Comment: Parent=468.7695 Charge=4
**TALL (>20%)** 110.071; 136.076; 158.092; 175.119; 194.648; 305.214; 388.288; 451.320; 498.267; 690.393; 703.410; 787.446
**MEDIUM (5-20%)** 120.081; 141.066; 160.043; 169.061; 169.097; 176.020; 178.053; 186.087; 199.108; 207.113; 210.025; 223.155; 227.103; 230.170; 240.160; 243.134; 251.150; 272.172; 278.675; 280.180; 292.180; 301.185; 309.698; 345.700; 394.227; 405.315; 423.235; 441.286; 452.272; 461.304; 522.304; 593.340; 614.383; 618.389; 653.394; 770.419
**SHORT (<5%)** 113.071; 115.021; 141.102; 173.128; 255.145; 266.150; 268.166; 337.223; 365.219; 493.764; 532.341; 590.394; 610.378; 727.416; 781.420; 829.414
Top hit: HLGYK[TMTpro]PEEYK[TMTpro]
Conf.: 55%
What each peak is: 110.071 H immonium, 136.076 Y immonium, 223.155 a2, 251.150 b2, 280.180 a3, 305.214 cleaved tag, 451.320 y1, 452.272 b5++, 522.304 y7+++, 614.383 y2

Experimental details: Species listed for the study: Acyrthosiphon pisum and Mus musculus. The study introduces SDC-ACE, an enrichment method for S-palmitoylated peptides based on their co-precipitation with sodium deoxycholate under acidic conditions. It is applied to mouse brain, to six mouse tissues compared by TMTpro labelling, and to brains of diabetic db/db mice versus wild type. Recorded for this sample: material: tissue membrane protein fraction (pooled TMT mix of six tissues); tmt channels: kidney, heart, brain, liver, brown adipose tissue, white adipose tissue (2 replicates each), tissue mixture; extract: SDC-ACE enriched de-palmitoylated peptides; method: TMTpro labelling, high pH RP fractionation, Orbitrap Exploris 480, HCD; fraction: high pH fraction 04. Protease: trypsin. Frag. method: HCD.